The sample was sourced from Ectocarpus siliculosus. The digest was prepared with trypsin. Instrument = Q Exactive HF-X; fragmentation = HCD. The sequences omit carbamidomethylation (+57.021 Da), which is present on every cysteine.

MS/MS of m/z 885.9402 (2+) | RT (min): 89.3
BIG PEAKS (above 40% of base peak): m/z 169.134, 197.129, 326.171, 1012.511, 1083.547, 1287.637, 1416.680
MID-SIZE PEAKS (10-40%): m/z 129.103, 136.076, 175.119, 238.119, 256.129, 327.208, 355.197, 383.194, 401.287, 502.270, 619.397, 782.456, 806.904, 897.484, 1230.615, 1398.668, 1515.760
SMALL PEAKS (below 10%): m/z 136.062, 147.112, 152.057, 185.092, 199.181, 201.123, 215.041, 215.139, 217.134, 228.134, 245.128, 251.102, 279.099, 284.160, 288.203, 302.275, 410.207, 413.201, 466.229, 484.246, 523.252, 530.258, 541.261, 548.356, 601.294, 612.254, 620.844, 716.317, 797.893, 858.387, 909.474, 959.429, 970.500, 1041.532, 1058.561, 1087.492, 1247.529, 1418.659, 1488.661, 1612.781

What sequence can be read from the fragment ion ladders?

The neutral mass calculated from the precursor m/z 885.9402 and charge 2+ is 1769.866 Da.

y series, read from the C-terminus, starting from water plus a proton (19.018):
y1 175.119: +156.101 = R
y2 288.203: +113.084 = L/I
y3 401.287: +113.084 = L/I
y4 548.356: +147.069 = F
y5 619.397: +71.041 = A
y6 782.456: +163.059 = Y
y7 897.484: +115.028 = D
y8 1012.511: +115.027 = D
y9 1083.547: +71.036 = A
y10 1230.615: +147.068 = F
y11 1287.637: +57.022 = G
y12 1416.680: +129.043 = E
y13 1515.760: +99.080 = V
Step from the final y ion to the whole peptide (MH+): 255.11 = a gap, left open

The b-ion series, read from the N-terminus, with a start of 1.007 (one proton):
b? 256.129: +255.122 = a gap, left open
b? 355.197: +99.068 = V
b? 541.261: +186.064 = perhaps W, or A + D, or E + G (order unknown)

Reading, N- to C-terminus: <gap 255.122>VEGFADDYAFLLR (unresolved stretches are given as masses). Mass does not tell L from I, so L stands for either.

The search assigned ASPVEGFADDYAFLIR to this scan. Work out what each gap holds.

255.122 = ASP (calculated 255.122)
Whole peptide: calculated 1769.862 Da, measured 1769.866.

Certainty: 0.99
Peaks accounted for:
1287.637	y11
169.134	internal PV-CO
1416.680	y12
1083.547	y9
197.129	internal PV
326.171	internal PVE
1012.511	y8
806.904	y14^2+
1230.615	y10
782.456	y6
897.484	y7
238.119	b3-H2O
175.119	y1
1515.760	y13
256.129	b3
136.076	immonium Y
355.197	b4
383.194	internal PVEG
1398.668	y12-H2O
401.287	y3
619.397	y5
288.203	y2
530.258	internal PVEGF
548.356	y4
284.160	internal SPV
413.201	internal SPVE
523.252	b6-H2O
601.294	internal PVEGFA
466.229	b5-H2O
541.261	b6
797.893	y14-H2O^2+
228.134	a3
185.092	internal SP
279.099	internal DY
251.102	internal DY-CO